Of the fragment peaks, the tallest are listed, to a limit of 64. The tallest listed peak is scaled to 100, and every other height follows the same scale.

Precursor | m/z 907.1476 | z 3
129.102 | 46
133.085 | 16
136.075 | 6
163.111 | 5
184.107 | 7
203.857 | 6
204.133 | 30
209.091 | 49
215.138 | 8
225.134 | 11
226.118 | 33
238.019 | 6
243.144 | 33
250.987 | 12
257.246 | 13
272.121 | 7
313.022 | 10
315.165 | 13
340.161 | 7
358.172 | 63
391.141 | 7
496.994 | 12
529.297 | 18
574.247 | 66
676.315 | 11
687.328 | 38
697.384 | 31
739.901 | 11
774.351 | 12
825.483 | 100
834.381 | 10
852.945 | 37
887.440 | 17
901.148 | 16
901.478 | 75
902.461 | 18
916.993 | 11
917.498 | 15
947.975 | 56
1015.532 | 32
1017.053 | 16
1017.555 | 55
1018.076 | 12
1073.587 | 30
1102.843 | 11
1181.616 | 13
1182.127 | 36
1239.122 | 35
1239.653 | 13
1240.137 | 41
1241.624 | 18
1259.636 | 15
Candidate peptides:
* NKDTDISIKPEGVREPDKPAPVEGK: secure, 99%
Chemical formula: C117H195N33O41; Calculated mass: 2718.4188 Da; Error: +0.8 ppm; Bond coverage: 12 of 24; Species: Homo sapiens; Neutral mass: 2718.421 Da; Residues the ladder does not order: N1-K2, T4-D5, P10-E11, G12-D17, P19-A20, P21-E23, G24-K25
Explained peaks: 204.133 (y2), 529.297 (y5), 697.384 (y7), 825.483 (y8), 739.901 (y14^2+), 852.945 (y16^2+), 916.993 (y17^2+), 1017.053 (y19^2+), 1073.587 (y20^2+), 1181.616 (y22^2+), 243.144 (b2), 358.172 (b3), 574.247 (b5), 687.328 (b6), 774.351 (b7), 887.440 (b8), 1015.532 (b9), 1241.624 (b11), 947.975 (b17^2+), 129.102 (y1-18), 315.165 (y3-18), 225.134 (b2-18), 226.118 (b2-17), 340.161 (b3-18), 901.148 (precursor-18^3+), 901.478 (precursor-17^3+), 917.498 (y17^2+ isotope)

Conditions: The sample comes from Homo sapiens. Proteins were subjected to digestion with trypsin. These are HCD spectra.